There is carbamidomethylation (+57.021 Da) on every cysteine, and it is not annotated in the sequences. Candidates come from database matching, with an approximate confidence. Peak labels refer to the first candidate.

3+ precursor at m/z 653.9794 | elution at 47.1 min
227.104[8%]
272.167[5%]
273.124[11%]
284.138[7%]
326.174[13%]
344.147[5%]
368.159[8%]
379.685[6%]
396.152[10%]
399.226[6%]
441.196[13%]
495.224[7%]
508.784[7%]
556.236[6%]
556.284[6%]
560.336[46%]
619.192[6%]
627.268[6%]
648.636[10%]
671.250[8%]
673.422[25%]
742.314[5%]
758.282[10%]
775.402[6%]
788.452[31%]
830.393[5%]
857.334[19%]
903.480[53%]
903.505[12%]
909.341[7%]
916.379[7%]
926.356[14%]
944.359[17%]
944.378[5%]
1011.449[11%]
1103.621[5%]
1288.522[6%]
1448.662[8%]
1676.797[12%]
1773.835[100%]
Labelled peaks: 227.104 int(PE) | 284.138 b2 | 344.147 int(EVD) | 399.226 int(LGEV) | 441.196 int(PEVD) | 508.784 y9(2+) | 560.336 y5 | 627.268 b5 | 671.250 int(PEVDDD) | 673.422 y6 | 742.314 b6 | 788.452 y7 | 830.393 y15-NH3(2+) | 857.334 b7 | 903.480 y8 | 926.356 b8-H2O | 944.359 b8 | 1448.662 y13 | 1676.797 y15 | 1773.835 y16
First choice: WPEVDDDSIDDLGEVKK
Estimated confidence: almost certain, 99%
Could also be: none close
Molecular formula: C85H130N20O33; Monoisotopic mass: 1958.9109 Da; Backbone bonds with an ion: 11 of 16; Precursor neutral mass: 1958.916 Da; Stretches of unproven order: E3-V4, G13-K17

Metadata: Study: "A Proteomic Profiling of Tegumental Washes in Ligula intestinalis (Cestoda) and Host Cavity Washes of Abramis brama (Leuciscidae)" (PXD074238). Sample conditions: extract: PBS wash with protease inhibitors. Digested with trypsin. The instrument was timsTOF Pro.